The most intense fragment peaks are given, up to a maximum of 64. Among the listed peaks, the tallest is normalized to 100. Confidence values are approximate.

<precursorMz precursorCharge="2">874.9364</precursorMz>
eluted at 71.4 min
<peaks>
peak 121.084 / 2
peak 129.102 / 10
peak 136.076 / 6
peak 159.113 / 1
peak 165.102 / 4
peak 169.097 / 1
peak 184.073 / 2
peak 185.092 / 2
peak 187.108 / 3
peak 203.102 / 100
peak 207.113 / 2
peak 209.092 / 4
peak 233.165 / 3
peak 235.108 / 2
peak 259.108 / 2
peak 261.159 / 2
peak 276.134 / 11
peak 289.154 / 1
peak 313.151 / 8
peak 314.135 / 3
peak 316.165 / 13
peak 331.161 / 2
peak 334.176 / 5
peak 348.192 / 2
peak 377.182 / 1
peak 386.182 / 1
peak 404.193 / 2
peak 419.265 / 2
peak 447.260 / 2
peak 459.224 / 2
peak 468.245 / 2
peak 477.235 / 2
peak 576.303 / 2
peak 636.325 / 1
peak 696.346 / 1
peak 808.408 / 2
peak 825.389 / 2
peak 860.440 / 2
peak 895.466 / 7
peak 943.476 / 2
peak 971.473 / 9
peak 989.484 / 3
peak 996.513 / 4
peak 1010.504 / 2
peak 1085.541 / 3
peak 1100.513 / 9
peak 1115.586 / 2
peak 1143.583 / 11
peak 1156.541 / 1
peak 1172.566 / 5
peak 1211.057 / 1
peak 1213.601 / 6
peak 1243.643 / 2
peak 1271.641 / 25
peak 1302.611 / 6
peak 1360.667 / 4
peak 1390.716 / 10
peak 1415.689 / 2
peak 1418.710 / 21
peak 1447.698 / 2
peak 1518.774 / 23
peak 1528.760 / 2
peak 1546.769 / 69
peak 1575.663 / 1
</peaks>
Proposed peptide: VSFLEYRTFQFQPS (prob. 99%)
Formula: C83H117N19O23
Monoisotopic mass: 1747.8570 Da
Error: +0.7 ppm
From protein: Scavenger receptor class B member 1 (SCARB1, Q8WTV0)
Position in protein: 111-124
Taxon: Homo sapiens
Neutral mass: 1747.858 Da
Fragment annotation: 136.076: imm Y, 159.113: a2, 169.097: b2-H2O, 185.092: y2-H2O, 187.108: b2, 203.102: y2, 207.113: internal SF-CO, 233.165: internal FL-CO, 235.108: internal SF, 261.159: internal FL, 276.134: internal FQ, 313.151: y3-H2O, 314.135: y3-NH3, 316.165: b3-H2O, 331.161: y3, 334.176: b3, 348.192: internal SFL, 377.182: internal TFQ, 404.193: internal QFQ, 419.265: a4, 447.260: b4, 477.235: internal SFLE, 576.303: b5, 636.325: b10^2, 895.466: b7, 996.513: b8, 1010.504: y8, 1115.586: a9, 1143.583: b9, 1156.541: y9-NH3, 1243.643: a10, 1271.641: b10, 1302.611: y10, 1390.716: a11, 1415.689: y11, 1418.710: b11, 1518.774: a12, 1528.760: b12-H2O, 1546.769: b12

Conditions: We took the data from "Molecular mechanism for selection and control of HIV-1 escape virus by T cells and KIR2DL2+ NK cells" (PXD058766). Species listed for the study: Homo sapiens and Human immunodeficiency virus 1. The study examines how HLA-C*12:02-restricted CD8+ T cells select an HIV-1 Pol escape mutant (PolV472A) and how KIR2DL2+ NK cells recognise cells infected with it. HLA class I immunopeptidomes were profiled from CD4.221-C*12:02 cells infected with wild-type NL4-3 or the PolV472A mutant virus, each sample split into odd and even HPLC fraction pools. A protease was not used on the sample before the peptides were measured. The peptides were measured on Q Exactive HF.